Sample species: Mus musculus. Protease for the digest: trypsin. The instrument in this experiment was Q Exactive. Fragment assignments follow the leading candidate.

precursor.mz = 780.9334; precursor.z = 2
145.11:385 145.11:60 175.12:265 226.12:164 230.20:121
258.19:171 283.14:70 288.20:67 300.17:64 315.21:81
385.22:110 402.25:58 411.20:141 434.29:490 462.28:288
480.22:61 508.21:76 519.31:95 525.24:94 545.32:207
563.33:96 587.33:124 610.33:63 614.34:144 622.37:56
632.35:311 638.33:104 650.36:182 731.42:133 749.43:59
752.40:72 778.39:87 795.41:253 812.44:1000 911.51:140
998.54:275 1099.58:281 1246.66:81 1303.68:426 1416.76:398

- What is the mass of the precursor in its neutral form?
  It is 1559.852 Da, since (m/z − 1.00728) × 2 gives that value.

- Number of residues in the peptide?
  Number of residues: 13.

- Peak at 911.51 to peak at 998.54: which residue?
  A gap of 87.03 fits serine (S), residue mass 87.03.

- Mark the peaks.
  - y1 +R, 175.12
- y2 +L, 288.20
- y3 +N, 402.25
- y5 +GQ, 587.33
- y7 +PQ, 812.44
- y8 +V, 911.51
- y9 +S, 998.54
- y10 +T, 1099.58
- y11 +F, 1246.66
- y12 +G, 1303.68
- b1 +[iTRAQ4plex]-L, 258.19
- b2 +G, 315.21
- b3 +F, 462.28
- b4 +T, 563.33
- b5 +S, 650.36
- b6 +V, 749.43
- y3-17, 385.22
- y7-17, 795.41
- b4-18, 545.32
- b5-18, 632.35
- b6-18, 731.42
- a1, 230.20
- a3, 434.29
- a5, 622.37
- internal-PQ, 226.12
- internal-PQG, 283.14
- internal-PQGQ, 411.20
- internal-PQGQN, 525.24
- internal-PQGQNL, 638.33
- intact tag, 145.11

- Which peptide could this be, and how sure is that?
  [iTRAQ4plex]-LGFTSVPQGQNLR
How sure: almost certain

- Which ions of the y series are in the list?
  y1, y2, y3, y5, y7, y8, y9, y10, y11 and y12.